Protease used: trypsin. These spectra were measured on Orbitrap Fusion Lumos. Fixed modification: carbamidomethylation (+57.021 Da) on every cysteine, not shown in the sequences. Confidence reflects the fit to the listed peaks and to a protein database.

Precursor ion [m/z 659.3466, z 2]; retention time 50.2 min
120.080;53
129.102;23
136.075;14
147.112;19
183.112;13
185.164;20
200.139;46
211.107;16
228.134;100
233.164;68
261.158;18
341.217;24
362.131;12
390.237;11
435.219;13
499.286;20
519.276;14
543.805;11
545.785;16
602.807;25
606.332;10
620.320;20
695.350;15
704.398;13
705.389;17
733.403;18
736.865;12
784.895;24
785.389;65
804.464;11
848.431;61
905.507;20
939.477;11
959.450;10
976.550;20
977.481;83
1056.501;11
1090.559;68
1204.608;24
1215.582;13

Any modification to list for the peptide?
No, none.

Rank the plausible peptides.
INIEDLTEKDK [99%]

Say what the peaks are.
y1-H2O at 129.102, y1 at 147.112, a2 at 200.139, b2-NH3 at 211.107, b2 at 228.134, b3 at 341.217, y3 at 390.237, y4 at 519.276, y9^2+ at 545.785, y10^2+ at 602.807, y5 at 620.320, y6 at 733.403, y7 at 848.431, y8-H2O at 959.450, y8 at 977.481, y9 at 1090.559, y10 at 1204.608

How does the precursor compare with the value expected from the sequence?
The m/z should be 659.3485 in theory, so the error is -2.8 ppm.

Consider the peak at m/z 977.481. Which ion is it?
The annotation at m/z 977.481 is y8, which stands for the last 8 residues (EDLTEKDK), charge 1+.